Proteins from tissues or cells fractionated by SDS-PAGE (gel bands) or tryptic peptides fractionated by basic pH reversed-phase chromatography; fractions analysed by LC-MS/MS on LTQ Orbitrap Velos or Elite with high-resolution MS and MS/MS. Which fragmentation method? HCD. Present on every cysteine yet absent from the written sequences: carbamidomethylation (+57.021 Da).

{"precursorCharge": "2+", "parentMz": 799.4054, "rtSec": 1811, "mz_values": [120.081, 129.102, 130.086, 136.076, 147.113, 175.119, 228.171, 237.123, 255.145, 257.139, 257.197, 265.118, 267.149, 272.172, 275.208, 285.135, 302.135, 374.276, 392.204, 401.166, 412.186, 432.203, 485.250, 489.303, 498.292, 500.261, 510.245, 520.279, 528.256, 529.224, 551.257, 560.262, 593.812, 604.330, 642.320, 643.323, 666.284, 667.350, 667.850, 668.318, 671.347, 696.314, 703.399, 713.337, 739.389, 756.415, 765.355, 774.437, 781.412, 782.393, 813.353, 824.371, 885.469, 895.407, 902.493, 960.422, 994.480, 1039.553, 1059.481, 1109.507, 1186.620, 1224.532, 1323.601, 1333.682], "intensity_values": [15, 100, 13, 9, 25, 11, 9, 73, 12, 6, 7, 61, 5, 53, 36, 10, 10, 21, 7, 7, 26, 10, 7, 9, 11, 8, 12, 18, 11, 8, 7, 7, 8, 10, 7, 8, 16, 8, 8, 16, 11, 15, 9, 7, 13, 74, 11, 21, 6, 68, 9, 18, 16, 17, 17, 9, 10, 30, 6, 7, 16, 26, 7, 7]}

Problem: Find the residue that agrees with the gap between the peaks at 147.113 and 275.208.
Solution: Subtraction gives 128.095, which matches the residue mass of lysine (K) (128.095).

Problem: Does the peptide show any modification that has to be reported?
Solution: Modifications to report: none.

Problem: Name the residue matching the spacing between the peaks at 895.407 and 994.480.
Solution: The spacing comes out at 99.073. That corresponds to valine (V), residue mass 99.068.

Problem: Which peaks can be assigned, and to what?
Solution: {"y1 +K": 147.113, "y2 +K": 275.208, "y3 +V": 374.276, "y4 +D": 489.303, "y5 +D": 604.330, "y6 +V": 703.399, "y7 +A": 774.437, "y8 +Q": 902.493, "y9 +H": 1039.553, "y9 2+": 520.279, "y10 +F": 1186.620, "y10 2+": 593.812, "y11 +F": 1333.682, "y11 2+": 667.350, "b2 +TY": 265.118, "b3 +F": 412.186, "b5 +FH": 696.314, "b6 +Q": 824.371, "b7 +A": 895.407, "b8 +V": 994.480, "b9 +D": 1109.507, "b10 +D": 1224.532, "b11 +V": 1323.601, "y1-H2O": 129.102, "y1-NH3": 130.086, "y2-H2O": 257.197, "y8-NH3": 885.469, "a2": 237.123, "a5": 668.318, "internal VK": 228.171, "internal FH-CO": 257.139, "internal FH": 285.135, "internal AVDD": 401.166, "internal FFH": 432.203, "internal FFHQ": 560.262, "Imm-F": 120.081, "Imm-Y": 136.076, "y11 2+ iso1": 667.850}

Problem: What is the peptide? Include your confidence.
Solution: TYFFHQAVDDVKK [confident, 99%]

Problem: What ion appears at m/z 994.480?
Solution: m/z: 994.480 | Ion: b8 | Description: the first 8 residues (TYFFHQAV), charge 1+

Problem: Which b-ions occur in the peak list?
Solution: b2, b3, b5, b6, b7, b8, b9, b10 and b11.